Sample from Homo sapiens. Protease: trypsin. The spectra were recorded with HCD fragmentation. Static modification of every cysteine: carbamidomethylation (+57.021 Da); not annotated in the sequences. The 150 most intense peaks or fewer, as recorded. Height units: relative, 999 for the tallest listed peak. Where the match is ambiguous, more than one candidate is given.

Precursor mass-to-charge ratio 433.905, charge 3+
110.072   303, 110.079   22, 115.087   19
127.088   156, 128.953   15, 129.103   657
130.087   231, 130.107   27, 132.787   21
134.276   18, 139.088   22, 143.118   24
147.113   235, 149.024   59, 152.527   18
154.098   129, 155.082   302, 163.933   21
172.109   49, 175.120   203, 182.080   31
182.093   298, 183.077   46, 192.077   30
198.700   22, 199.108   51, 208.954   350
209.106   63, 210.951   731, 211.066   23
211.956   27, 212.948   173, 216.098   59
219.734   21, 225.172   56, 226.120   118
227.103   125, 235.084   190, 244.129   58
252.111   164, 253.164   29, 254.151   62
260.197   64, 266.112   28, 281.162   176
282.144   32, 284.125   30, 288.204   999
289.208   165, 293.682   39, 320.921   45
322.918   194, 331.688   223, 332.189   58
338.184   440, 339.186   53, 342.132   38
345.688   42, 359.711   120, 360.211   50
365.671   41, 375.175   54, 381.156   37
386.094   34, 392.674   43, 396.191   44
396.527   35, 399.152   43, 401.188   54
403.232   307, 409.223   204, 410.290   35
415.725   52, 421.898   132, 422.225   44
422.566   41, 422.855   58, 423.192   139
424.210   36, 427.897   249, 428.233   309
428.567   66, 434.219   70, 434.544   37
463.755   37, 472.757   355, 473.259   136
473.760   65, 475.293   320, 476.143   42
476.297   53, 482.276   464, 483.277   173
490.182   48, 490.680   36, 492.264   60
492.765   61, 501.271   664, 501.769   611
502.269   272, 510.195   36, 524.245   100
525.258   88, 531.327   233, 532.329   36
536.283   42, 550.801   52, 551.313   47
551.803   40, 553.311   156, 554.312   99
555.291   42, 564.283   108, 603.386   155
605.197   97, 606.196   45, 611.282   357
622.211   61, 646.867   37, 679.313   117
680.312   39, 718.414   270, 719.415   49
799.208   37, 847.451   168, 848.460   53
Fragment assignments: 147.113 = y1 | 260.197 = y2 | 475.293 = y4 | 603.386 = y5 | 718.414 = y6 | 359.711 = y6 2+ | 847.451 = y7 | 472.757 = y8 2+ | 501.271 = y9 2+ | 550.801 = y10 2+ | 129.103 = y1-H2O | 130.087 = y1-NH3 | 293.682 = y5-NH3 2+ | 415.725 = y7-NH3 2+ | 463.755 = y8-H2O 2+ | 492.264 = y9-H2O 2+ | 182.093 = b2-H2O | 183.077 = b2-NH3 | 281.162 = b3-H2O | 282.144 = b3-NH3 | 338.184 = b4-H2O | 564.283 = b6-H2O | 679.313 = b7-H2O | 172.109 = a2 | 427.897 = precursor-H2O 3+ | 428.233 = precursor-NH3 3+ | 254.151 = int(VGP) | 266.112 = int(GPE-H2O) | 284.125 = int(GPE) | 342.132 = int(PED) | 399.152 = int(GPED) | 130.107 = y1-H2O 13C | 339.186 = b4-H2O 13C | 360.211 = y6 2+ 13C | 428.567 = precursor-NH3 3+ 13C | 473.259 = y8 2+ 13C | 473.760 = y8 2+ 13C2 | 476.297 = y4 13C | 492.765 = y9-H2O 2+ 13C | 501.769 = y9 2+ 13C | 502.269 = y9 2+ 13C2 | 680.312 = b7-H2O 13C | 719.415 = y6 13C | 848.460 = y7 13C
Proposed peptide: QAVGPEDKTNLK (99%)
Mods: none
Matched intensity: 44%
Bonds covered: 9 of 11
Protein match: Alpha-protein kinase 1 (ALPK1, Q96QP1)
Protein's organism: Homo sapiens
Neutral mass: 1298.693 Da